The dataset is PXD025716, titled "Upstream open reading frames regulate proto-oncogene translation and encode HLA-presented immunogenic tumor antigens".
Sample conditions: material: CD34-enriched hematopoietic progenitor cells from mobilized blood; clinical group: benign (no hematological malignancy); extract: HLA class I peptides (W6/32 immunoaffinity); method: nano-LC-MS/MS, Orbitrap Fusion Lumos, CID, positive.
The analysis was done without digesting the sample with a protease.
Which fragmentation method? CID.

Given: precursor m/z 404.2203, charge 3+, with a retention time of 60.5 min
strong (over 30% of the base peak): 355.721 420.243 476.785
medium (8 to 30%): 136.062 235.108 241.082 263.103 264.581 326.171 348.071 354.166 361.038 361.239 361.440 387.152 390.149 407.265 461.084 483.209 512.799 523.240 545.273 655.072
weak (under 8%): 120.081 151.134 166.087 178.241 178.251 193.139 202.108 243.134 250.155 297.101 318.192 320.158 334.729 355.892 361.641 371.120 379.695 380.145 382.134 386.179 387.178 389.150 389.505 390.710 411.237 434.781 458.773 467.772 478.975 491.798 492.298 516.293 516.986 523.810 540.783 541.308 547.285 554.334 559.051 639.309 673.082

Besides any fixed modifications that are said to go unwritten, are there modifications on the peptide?
No, none.

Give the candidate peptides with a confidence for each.
EEIERFFKL
Match confidence: confident, 99%

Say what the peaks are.
120.081 = imm(F); 241.082 = b2-H2O; 243.134 = int. EI; 318.192 = y7^3+; 320.158 = b5-H2O^2+; 354.166 = b3-H2O; 355.721 = y5^2+; 407.265 = y3; 411.237 = y6-H2O^2+; 420.243 = y6^2+; 476.785 = y7^2+; 483.209 = b4-H2O; 541.308 = y8^2+; 554.334 = y4; 639.309 = b5-H2O